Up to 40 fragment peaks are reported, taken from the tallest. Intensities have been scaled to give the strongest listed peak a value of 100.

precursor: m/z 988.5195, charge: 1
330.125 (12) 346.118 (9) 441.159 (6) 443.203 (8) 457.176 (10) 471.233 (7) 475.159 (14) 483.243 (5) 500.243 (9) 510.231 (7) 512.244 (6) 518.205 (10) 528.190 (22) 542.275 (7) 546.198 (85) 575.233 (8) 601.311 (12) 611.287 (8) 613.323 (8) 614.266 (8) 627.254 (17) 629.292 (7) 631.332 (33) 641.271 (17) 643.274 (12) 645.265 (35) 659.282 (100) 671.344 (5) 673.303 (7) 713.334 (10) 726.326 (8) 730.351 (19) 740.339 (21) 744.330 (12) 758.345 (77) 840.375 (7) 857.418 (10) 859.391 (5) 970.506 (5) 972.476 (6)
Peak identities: 346.118 (b3 +SEE), 475.159 (b4 +E), 546.198 (b5 +A), 659.282 (b6 +I), 758.345 (b7 +V), 857.418 (b8 +V), 528.190 (b5-H2O), 641.271 (b6-H2O), 740.339 (b7-H2O), 518.205 (a5), 730.351 (a7), 970.506 (parent-H2O), 330.125 (int. EEA), 443.203 (int. EEAI)
Likeliest peptide: SEEEAIVVL
Chance of being right: 65%
Other contenders: TEDEAVLVL - 30%
Neutral mass: 987.512 Da

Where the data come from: The sample originates from Homo sapiens. Sample conditions: material: pleural effusion cells; clinical group: epithelioid malignant pleural mesothelioma; extract: HLA class I peptides (W6/32 immunoprecipitation). There was no protease digestion in this experiment. Tandem mass spectra were obtained on Bruker Daltonics timsTOF series.